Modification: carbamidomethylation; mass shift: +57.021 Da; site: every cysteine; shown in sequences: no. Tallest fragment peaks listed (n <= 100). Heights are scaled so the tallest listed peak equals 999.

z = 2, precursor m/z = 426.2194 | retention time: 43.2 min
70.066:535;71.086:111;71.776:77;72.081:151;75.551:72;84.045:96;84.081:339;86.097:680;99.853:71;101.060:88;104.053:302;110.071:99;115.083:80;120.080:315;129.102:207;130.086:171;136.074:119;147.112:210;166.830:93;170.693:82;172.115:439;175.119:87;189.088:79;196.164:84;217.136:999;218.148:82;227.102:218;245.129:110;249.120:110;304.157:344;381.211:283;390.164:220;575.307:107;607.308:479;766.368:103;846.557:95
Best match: MLPEYAK [0.95]
PTMs: none
Chemical formula: C39H62N8O11S
Error: -1.9 ppm
Cleavages seen: 4 of 6
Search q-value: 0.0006
From protein: Flotillin-like protein (BATR1942_13320, A0ABM5M099)
Residues: 417-423
Taxon: Bacillus atrophaeus
Precursor neutral mass: 850.424 Da
Order not shown by the fragments: M1-L2, P3-E4
Fragment ions: 70.07 [imm(P)] | 84.05 [imm(E-18)] | 84.08 [imm(K-17)] | 86.10 [imm(L/I)] | 104.05 [imm(M)] | 129.10 [y1-18] | 130.09 [y1-17] | 136.07 [imm(Y)] | 147.11 [y1] | 217.14 [a2] | 218.15 [y2] | 227.10 [PE internal] | 245.13 [b2] | 304.16 [y5^2+] | 381.21 [y3] | 390.16 [PEY internal] | 607.31 [y5]

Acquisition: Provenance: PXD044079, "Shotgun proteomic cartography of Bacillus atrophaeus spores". The analysed material came from Bacillus atrophaeus ATCC 9372. Digestion was done with trypsin. For these measurements the instrument was Q Exactive HF.